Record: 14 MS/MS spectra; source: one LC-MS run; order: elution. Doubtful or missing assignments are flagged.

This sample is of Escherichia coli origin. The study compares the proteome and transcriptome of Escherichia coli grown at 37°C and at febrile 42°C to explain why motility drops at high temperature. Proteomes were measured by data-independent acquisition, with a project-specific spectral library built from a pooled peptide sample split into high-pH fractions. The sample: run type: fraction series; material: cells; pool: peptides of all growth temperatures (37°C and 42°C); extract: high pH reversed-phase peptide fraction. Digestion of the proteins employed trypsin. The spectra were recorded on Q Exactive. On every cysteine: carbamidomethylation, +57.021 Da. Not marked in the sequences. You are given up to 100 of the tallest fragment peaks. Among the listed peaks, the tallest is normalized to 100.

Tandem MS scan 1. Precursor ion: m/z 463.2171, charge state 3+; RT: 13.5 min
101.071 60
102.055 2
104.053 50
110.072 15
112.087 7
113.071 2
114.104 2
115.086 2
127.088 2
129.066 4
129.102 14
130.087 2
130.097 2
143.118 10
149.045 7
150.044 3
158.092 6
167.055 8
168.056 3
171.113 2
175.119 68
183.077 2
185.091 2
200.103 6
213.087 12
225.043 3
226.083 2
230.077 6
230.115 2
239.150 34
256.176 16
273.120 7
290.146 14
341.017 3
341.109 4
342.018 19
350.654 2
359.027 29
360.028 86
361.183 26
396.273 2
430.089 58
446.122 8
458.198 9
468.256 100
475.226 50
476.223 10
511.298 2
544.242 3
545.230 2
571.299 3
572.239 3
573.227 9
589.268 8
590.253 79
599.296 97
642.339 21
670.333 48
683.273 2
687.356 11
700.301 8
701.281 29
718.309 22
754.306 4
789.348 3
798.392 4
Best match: unassigned
Part of the spectrum fits: VRPDMAQNNADR (3+), giving y1 175.119, b2 256.176, y2 290.146, y3 361.183, b4 468.256, y4 475.226, y5 589.268, b5 599.296, b6 670.333, b7 798.392

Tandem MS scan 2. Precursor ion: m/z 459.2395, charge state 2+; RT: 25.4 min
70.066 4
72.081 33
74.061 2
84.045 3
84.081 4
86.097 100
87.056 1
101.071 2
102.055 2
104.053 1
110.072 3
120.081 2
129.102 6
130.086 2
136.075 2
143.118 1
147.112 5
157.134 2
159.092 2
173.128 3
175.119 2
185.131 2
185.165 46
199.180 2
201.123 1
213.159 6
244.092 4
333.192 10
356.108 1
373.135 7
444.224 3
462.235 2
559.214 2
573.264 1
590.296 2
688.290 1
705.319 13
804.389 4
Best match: unidentified

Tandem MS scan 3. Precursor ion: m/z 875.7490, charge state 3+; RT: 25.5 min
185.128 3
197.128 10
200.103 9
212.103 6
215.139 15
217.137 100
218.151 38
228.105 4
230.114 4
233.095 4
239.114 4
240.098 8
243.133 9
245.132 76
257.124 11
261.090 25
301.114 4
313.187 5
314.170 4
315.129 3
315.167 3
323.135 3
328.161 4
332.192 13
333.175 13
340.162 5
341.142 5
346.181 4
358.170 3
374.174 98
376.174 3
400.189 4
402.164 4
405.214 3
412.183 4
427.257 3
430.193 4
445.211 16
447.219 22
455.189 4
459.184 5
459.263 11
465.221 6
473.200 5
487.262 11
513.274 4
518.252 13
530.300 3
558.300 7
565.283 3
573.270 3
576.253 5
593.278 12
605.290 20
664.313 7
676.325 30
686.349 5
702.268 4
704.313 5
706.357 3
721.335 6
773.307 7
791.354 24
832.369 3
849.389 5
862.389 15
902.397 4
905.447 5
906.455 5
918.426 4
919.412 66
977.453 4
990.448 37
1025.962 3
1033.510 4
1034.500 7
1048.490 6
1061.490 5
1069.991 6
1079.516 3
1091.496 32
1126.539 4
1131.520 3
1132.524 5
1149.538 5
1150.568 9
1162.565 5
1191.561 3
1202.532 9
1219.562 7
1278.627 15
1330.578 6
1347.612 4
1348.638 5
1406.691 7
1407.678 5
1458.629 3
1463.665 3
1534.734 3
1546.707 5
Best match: no confident match
Part of the spectrum fits: LMEIAQQQHAQQQTAGADASANNAK (3+), giving y2 218.151, b2 245.132, y3 332.192, b3 374.174, b4 487.262, y10 918.426, b10 1150.568, b11 1278.627, b12 1406.691, b13 1534.734

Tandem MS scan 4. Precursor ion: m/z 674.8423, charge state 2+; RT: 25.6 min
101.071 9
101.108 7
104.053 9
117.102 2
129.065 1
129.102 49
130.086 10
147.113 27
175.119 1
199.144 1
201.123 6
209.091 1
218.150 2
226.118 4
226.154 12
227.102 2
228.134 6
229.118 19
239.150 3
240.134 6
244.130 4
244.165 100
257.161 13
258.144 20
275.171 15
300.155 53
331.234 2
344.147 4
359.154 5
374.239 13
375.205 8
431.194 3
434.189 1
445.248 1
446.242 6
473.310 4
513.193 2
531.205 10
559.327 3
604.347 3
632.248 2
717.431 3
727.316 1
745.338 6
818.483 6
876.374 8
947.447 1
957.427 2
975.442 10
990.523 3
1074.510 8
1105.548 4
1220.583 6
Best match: no reliable match

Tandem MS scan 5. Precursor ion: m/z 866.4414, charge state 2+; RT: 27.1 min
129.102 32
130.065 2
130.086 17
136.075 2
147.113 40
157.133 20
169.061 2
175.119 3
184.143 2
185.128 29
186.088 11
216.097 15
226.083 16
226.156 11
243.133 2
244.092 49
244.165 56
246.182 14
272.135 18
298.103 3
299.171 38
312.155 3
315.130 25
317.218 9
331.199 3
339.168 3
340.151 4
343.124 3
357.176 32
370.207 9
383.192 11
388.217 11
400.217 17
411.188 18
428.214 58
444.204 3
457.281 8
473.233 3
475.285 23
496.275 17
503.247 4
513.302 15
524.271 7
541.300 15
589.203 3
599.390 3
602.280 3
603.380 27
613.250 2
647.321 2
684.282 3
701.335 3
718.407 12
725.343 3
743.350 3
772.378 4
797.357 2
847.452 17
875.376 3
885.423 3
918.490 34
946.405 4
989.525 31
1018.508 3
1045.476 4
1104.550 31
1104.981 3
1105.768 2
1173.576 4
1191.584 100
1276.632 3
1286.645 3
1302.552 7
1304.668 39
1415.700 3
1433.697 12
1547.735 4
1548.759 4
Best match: unassigned

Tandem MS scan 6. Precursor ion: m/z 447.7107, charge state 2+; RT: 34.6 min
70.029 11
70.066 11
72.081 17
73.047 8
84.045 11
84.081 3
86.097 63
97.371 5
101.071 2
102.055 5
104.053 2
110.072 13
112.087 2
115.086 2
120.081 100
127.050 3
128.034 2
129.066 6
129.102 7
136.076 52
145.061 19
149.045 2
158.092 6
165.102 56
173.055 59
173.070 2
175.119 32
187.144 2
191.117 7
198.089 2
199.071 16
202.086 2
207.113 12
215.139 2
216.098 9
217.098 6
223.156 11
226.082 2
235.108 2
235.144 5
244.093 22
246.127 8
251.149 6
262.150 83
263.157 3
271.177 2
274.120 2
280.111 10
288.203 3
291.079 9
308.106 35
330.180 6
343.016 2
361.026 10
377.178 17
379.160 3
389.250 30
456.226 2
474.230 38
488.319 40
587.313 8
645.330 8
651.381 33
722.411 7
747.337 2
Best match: unidentified

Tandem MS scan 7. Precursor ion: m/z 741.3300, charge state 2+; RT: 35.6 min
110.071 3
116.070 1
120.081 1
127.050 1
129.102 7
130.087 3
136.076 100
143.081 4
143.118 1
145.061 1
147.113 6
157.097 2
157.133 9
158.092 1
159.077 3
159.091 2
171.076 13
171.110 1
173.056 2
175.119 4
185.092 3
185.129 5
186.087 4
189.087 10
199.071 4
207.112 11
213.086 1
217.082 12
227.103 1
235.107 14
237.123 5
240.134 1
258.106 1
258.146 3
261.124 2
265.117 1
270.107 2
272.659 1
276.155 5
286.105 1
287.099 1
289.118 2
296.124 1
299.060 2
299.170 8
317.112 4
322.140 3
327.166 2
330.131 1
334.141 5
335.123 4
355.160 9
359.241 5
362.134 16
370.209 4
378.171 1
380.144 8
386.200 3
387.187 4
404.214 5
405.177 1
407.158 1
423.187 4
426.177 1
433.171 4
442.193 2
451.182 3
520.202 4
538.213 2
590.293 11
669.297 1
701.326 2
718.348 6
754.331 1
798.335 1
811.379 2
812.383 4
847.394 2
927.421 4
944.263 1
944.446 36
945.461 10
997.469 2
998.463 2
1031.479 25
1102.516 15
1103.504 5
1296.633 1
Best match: none found

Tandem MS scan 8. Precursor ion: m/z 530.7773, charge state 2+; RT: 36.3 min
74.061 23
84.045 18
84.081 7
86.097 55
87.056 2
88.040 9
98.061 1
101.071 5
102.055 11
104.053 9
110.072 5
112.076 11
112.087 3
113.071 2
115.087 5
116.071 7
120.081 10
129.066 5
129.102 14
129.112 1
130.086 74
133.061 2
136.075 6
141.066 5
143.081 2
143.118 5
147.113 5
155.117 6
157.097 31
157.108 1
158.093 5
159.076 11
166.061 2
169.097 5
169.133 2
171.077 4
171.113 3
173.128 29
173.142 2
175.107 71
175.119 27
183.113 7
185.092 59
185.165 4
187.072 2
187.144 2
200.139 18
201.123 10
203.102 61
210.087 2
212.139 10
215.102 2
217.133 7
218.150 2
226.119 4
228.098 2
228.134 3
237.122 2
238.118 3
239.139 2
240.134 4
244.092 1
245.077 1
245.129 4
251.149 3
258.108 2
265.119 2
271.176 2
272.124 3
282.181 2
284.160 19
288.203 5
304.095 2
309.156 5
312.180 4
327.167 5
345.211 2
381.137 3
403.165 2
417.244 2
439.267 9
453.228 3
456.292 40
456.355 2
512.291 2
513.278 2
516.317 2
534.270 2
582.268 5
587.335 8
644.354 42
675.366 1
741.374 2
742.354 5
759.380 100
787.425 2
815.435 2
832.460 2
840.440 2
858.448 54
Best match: no reliable match

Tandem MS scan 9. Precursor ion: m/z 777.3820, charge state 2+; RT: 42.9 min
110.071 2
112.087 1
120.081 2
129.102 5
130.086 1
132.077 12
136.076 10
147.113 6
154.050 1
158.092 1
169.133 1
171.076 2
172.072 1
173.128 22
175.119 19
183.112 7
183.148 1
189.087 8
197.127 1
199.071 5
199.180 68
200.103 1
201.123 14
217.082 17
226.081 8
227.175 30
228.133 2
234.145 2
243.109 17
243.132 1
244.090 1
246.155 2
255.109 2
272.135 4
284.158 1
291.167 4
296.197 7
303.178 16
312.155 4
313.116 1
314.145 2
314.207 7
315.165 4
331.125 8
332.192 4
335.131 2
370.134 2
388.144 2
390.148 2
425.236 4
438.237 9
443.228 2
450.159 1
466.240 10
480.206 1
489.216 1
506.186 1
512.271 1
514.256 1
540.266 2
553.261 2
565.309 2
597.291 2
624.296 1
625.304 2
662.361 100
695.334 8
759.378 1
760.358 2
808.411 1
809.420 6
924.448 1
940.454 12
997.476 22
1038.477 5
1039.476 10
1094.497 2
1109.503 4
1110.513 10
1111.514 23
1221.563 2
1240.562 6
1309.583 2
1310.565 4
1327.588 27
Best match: LLSENGYDPVYGAR [0.90]
Peak identities:
ion	m/z
y6	662.361
a2	199.180
b2	227.175
y12	1327.588
y10	1111.514
LS-CO internal	173.128
y9	997.476
y1	175.119
SE internal	217.082
y3	303.178
LS internal	201.123
y8	940.454
imm Y	136.076
y4	466.240
EN-H2O internal	226.081
SE-CO internal	189.087
SEN internal	331.125
b3	314.207
b3-H2O	296.197
LS-H2O internal	183.112
y11	1240.562
SE-H2O internal	199.071
b4-H2O	425.236
y12-NH3	1310.565
DPV internal	312.155
b5-NH3	540.266
y10-NH3	1094.497
y2	246.155
y5	565.309
b6-NH3	597.291
SENG internal	388.144
y12-H2O	1309.583
PV-CO internal	169.133
PV internal	197.127
NGYD internal	450.159
NG internal	172.072
EN internal	244.090
SEN-H2O internal	313.116
y1-NH3	158.092
imm R-NH3	112.087

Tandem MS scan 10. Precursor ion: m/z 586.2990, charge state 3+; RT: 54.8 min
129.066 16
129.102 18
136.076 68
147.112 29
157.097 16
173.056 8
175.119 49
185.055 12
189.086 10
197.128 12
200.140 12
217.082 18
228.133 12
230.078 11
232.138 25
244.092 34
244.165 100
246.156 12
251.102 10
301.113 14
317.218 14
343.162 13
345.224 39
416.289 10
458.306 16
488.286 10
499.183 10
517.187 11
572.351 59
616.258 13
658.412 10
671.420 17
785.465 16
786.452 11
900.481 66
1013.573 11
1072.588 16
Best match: no peptide assigned

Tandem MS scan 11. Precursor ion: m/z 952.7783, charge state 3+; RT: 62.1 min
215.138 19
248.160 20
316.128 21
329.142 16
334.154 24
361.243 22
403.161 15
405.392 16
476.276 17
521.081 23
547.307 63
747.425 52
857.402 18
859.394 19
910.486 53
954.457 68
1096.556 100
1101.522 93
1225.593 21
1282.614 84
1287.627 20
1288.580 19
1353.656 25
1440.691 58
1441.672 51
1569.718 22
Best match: unknown

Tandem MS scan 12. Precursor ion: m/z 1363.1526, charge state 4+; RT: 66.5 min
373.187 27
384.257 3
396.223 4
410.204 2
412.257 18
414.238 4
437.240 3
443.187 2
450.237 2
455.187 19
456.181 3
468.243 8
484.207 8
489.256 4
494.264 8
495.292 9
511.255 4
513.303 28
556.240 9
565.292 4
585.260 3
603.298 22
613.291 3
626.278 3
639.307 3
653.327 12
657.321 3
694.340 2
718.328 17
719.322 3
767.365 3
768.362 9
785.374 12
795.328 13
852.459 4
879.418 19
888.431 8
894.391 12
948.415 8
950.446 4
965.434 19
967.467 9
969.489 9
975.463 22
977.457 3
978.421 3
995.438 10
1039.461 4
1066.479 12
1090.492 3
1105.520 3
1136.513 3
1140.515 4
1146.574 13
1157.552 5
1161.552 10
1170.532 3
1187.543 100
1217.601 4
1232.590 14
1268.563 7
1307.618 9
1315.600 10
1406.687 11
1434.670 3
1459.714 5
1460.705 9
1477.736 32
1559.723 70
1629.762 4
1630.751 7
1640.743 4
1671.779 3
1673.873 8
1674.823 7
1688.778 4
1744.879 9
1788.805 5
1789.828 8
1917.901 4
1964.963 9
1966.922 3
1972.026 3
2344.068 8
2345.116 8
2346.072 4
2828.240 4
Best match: no reliable match

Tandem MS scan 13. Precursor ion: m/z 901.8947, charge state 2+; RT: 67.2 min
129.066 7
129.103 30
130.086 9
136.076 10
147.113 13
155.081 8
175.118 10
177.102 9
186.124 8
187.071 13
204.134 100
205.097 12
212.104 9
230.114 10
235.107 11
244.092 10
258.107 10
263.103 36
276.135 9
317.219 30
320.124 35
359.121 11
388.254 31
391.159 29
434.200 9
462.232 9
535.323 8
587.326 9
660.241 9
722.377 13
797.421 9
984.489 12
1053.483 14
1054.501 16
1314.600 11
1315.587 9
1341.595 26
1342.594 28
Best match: not identified

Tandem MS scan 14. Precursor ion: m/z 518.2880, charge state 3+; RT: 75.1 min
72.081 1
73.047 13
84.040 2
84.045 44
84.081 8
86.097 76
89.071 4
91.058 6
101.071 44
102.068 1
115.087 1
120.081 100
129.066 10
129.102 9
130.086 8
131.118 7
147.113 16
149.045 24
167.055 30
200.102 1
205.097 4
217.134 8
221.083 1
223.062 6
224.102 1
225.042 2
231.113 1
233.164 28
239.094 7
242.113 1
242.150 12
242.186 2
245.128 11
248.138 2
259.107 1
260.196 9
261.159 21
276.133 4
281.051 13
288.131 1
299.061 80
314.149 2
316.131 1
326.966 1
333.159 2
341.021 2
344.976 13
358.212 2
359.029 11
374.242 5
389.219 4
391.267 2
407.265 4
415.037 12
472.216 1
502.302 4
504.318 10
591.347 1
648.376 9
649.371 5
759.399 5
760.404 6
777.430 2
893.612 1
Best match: unassigned